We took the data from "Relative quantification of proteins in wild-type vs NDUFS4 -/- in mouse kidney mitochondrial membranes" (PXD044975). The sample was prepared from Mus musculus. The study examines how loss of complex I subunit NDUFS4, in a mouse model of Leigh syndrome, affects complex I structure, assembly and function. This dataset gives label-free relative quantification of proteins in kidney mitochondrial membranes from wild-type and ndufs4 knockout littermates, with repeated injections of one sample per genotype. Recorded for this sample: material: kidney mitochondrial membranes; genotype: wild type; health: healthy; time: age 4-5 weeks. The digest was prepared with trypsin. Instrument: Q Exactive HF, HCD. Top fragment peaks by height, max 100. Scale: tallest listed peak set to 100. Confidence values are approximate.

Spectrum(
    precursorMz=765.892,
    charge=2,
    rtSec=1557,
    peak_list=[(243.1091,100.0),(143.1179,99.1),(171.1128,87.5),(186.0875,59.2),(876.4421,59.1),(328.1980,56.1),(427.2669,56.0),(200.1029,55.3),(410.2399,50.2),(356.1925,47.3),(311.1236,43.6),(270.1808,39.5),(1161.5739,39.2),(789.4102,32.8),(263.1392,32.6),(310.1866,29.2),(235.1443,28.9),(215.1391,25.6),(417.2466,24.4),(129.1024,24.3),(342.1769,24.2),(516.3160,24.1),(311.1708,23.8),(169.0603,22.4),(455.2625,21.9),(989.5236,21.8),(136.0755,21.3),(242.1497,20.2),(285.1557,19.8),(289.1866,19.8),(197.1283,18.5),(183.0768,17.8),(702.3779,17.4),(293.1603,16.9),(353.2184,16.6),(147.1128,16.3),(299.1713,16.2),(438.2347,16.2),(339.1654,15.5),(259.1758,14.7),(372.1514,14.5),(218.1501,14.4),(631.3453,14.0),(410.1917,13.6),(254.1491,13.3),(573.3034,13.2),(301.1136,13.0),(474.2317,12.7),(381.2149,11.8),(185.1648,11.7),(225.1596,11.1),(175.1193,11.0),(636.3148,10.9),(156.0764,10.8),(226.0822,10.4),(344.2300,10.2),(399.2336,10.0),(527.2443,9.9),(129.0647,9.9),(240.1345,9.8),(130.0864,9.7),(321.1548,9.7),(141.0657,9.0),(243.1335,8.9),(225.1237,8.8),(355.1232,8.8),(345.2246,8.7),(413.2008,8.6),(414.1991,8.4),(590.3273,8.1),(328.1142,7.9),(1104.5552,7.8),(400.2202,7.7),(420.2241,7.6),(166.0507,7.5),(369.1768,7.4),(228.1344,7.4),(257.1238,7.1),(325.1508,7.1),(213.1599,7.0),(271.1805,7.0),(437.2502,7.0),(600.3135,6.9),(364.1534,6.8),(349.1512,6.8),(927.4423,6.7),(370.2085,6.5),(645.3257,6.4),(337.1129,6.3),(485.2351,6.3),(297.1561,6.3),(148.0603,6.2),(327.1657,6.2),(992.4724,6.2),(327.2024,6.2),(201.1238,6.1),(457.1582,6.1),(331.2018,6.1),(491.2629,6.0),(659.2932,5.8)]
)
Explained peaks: y(1)-H2O = 129.1024; y(1)-NH3 = 130.0864; a(2) = 143.1179; y(1) = 147.1128; b(2) = 171.1128; y(2)-NH3 = 201.1238; y(2) = 218.1501; b(3) = 242.1497; int. AQG = 257.1238; y(3) = 289.1866; int. VAQ = 299.1713; int. QGN(+0.98) = 301.1136; int. VAQG = 356.1925; b(4) = 370.2085; int. AQGN(+0.98) = 372.1514; y(4)-H2O = 399.2336; y(4)-NH3 = 400.2202; int. QGN(+0.98)L = 414.1991; y(4) = 417.2466; y(5) = 516.3160; y(6) = 631.3453; y(13)-H2O 2+ = 636.3148; y(13) 2+ = 645.3257; y(7) = 702.3779; y(8) = 789.4102; y(9) = 876.4421; y(10) = 989.5236; y(11) = 1104.5552; y(12) = 1161.5739
Best match: AVAQGN(+0.98)LSSADVQAAK (99%)
PTMs: deamidation on N6
Share of listed intensity explained: 36%
Bond coverage: 14 of 15
Protein match: Cytochrome b-c1 complex subunit 2, mitochondrial (Uqcrc2, Q9DB77)
Protein positions: 360-375
Species: Mus musculus
Order not shown by the fragments: A1-V2